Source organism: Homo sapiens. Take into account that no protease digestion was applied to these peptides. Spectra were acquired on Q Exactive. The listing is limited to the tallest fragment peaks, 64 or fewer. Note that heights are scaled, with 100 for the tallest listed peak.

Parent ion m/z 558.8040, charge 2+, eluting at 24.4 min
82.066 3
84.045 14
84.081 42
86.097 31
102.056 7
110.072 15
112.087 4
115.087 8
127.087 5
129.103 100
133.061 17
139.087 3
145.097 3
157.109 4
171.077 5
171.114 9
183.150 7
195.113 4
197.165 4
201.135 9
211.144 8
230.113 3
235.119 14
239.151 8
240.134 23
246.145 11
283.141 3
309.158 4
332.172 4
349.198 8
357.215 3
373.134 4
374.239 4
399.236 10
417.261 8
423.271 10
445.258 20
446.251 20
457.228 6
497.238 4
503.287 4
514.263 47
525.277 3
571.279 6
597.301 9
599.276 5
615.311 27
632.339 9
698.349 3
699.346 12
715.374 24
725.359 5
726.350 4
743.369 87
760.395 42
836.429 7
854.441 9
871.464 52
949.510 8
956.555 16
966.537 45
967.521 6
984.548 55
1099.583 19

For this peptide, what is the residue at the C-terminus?
N, that is, asparagine.

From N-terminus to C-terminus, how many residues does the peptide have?
9 amino acid residues.

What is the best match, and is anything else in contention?
RIEDTQKLN
Reliability: 0.99

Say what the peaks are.
m/z 743.369: b6+
m/z 984.548: b8+
m/z 871.464: b7+
m/z 514.263: b4+
m/z 966.537: b8-H2O+
m/z 84.081: imm(K-NH3)
m/z 86.097: imm(L/I)
m/z 615.311: b5+
m/z 715.374: a6+
m/z 133.061: y1+
m/z 956.555: a8+
m/z 84.045: imm(E-H2O)
m/z 246.145: y2+
m/z 399.236: b3+
m/z 854.441: b7-NH3+
m/z 597.301: b5-H2O+
m/z 102.056: imm(E)
m/z 967.521: b8-NH3+
m/z 725.359: b6-H2O+
m/z 374.239: y3+
m/z 497.238: b4-NH3+
m/z 112.087: imm(R-NH3)
m/z 230.113: int(TQ)
m/z 357.215: y3-NH3+